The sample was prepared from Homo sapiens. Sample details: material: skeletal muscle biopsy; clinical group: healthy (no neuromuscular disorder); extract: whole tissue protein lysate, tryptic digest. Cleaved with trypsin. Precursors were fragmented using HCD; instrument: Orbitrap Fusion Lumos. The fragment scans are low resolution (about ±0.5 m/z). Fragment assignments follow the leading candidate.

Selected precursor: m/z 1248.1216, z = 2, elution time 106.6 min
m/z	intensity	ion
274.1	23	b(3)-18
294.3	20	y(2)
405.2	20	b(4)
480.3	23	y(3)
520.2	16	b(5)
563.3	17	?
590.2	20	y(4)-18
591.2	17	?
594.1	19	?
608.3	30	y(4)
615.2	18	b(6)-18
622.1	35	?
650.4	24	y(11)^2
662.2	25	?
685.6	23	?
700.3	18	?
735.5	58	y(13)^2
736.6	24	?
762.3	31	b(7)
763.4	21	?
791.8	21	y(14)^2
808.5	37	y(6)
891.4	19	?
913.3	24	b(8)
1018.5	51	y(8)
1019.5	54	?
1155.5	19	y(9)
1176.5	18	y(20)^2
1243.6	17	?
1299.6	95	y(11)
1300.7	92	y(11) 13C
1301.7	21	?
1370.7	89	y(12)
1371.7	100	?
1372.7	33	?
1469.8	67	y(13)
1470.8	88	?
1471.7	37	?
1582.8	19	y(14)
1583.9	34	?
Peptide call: GSFIDLEC[Trioxidation]IVAGSHPISIQWFK (confidence 0.90)
Modifications: trioxidation on C8
Molecular formula: C114H171N27O34S
Monoisotopic mass: 2494.2202 Da
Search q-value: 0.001
Protein: Titin (TTN, Q8WZ42)
Location: 5616-5637
Measured neutral mass: 2494.229 Da